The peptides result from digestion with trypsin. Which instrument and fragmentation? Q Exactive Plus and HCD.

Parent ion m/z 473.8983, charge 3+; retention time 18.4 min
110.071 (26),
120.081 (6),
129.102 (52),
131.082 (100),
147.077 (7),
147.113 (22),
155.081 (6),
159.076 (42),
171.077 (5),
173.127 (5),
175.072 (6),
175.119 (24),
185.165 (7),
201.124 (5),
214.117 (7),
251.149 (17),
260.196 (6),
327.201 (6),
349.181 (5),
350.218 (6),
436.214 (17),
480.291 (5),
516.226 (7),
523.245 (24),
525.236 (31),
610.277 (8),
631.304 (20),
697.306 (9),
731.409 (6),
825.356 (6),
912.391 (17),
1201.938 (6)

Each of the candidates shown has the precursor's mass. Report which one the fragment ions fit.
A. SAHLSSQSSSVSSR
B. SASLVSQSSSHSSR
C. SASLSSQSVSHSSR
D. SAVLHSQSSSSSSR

Select D (SAVLHSQSSSSSSR). Matches among the b and y ions: 4 for A, 4 for B, 4 for C and 11 for D.

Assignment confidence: very high, 99%
Ion assignments: 110.071 immonium H | 131.082 a2 | 147.077 int. SS-28 | 159.076 b2 | 175.072 int. SS | 175.119 y1 | 251.149 int. LH | 349.181 y3 | 350.218 int. VLH | 436.214 y4 | 516.226 y10-18^2+ | 523.245 y5 | 525.236 y10^2+ | 610.277 y6 | 631.304 y12^2+ | 697.306 y7 | 825.356 y8 | 912.391 y9